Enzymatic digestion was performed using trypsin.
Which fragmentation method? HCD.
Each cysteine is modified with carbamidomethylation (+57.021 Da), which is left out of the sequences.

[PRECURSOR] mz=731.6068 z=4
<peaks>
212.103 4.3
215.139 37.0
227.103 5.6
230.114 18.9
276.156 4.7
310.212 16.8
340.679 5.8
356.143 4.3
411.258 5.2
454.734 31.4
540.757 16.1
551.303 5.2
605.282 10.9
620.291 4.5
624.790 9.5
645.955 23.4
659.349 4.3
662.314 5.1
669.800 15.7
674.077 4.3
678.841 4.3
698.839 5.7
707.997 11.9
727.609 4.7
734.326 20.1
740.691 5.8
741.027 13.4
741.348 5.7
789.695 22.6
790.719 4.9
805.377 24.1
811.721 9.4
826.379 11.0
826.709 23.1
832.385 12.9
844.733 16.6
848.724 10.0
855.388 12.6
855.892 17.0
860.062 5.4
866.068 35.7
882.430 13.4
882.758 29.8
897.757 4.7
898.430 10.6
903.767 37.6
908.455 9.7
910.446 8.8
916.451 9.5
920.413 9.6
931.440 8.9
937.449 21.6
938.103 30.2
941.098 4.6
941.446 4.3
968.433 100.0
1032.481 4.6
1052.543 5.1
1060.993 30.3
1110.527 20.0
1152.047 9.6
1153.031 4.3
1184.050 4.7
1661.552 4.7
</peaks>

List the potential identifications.
LTLTQM(ox)VGKPEELEEEGDVEEGYRR
Assignment confidence: confident, 99%
Close rivals: none in contention

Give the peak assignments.
internal-TQ-H2O (212.10), b2 (215.14), internal-PE (227.10), internal-TQ (230.11), y4 2+ (276.16), b3-H2O (310.21), y5 2+ (340.68), internal-PEE (356.14), b4-H2O (411.26), y7 2+ (454.73), y9 2+ (540.76), y4 (551.30), y10 2+ (605.28), y16 3+ (645.96), y11 2+ (669.80), y12 2+ (734.33), y19 3+ (740.69), y19 3+ iso1 (741.03), y20 3+ (789.70), y21 3+ (832.39), y14 2+ (855.39), y14 2+ iso1 (855.89), y22 3+ (866.07), y23 3+ (903.77), y7 (908.46), y24 3+ (937.45), y16 2+ (968.43), y17 2+ (1032.48), y18 2+ (1060.99), y19 2+ (1110.53), y20-CH4SO 2+ (1152.05), y20 2+ (1184.05)

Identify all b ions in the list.
b2.